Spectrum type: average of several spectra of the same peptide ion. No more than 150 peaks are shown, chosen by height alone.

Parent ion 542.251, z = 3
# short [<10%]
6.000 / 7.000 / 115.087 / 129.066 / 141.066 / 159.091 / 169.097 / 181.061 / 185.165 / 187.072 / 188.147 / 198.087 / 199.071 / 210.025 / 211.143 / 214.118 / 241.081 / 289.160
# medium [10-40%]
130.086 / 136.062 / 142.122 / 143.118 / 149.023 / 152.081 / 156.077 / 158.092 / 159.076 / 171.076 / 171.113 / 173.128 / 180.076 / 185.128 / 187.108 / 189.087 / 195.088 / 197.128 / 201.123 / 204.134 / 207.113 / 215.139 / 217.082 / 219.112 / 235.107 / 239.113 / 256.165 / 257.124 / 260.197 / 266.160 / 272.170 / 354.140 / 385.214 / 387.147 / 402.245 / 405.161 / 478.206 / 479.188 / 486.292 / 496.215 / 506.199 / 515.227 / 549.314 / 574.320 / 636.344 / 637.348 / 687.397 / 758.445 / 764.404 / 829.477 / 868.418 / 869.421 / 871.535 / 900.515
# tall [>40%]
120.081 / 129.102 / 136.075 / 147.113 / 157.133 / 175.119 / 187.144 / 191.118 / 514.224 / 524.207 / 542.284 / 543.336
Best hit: QSEEMANAQSFLNR
Reliability: 0.90
Molecular formula: C66H105N21O25S | Calculated mass: 1623.7311 Da | Matched intensity: 16% | Backbone bonds with an ion: 6 of 13
What each peak is:
y1 175.119
y2 289.160
y3 402.245
y4 549.314
y5 636.344
y6 764.404
y1-NH3 158.092
y3-NH3 385.214
b2-H2O 198.087
b2-NH3 199.071
imm. F 120.081
y5 isotope 637.348

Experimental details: Sample: Escherichia coli. Precursors were fragmented using HCD.